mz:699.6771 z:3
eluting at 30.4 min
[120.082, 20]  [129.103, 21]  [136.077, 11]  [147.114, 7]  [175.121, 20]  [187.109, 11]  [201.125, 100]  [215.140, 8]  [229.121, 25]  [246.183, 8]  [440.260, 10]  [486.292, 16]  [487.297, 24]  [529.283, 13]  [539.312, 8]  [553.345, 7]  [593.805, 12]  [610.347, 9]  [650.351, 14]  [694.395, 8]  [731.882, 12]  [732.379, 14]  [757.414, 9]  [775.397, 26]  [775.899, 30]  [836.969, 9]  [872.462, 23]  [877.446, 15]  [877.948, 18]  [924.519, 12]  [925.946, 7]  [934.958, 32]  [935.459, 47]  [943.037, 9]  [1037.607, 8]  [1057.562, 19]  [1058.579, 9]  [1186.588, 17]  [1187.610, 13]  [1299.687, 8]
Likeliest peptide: DLDGFSYIEGKDFAHLNR (99%)
Monoisotopic mass: 2095.9963 Da
Mass error: +6.3 ppm
Share of listed intensity explained: 68%
Bonds covered: 11 of 17
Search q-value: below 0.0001
From protein: Glucose-6-phosphate isomerase (pgi, A0A8S0VWD8)
Position in protein: 334-351
Order not fixed by the main ion series: D1-L2, G4-F5, G10-D12, H15-N17
Fragment annotation:
m/z 120.082: imm. F
m/z 136.077: imm. Y
m/z 175.121: y1
m/z 201.125: a2
m/z 229.121: b2
m/z 529.283: y9++
m/z 539.312: y4
m/z 593.805: y10++
m/z 610.347: y5
m/z 650.351: y11++
m/z 731.882: y12++
m/z 732.379: y12++ 13C
m/z 757.414: y6
m/z 775.397: y13++
m/z 775.899: y13++ 13C
m/z 877.446: y15++
m/z 877.948: y15++ 13C
m/z 925.946: y16-H2O++
m/z 934.958: y16++
m/z 935.459: y16++ 13C
m/z 1057.562: y9
m/z 1299.687: y11

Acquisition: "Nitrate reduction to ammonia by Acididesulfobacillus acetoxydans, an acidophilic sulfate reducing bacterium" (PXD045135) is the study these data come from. The sample analysed here came from Acididesulfobacillus acetoxydans. Experimental condition: strain: DSM 29876; material: cells; medium: anoxic basal medium with glycerol and yeast extract; time: mid-exponential phase; treatment: nitrate as electron acceptor (20 mM nitrate). The digest was prepared with trypsin. Spectra were acquired by HCD fragmentation; the instrument was Orbitrap Exploris 480.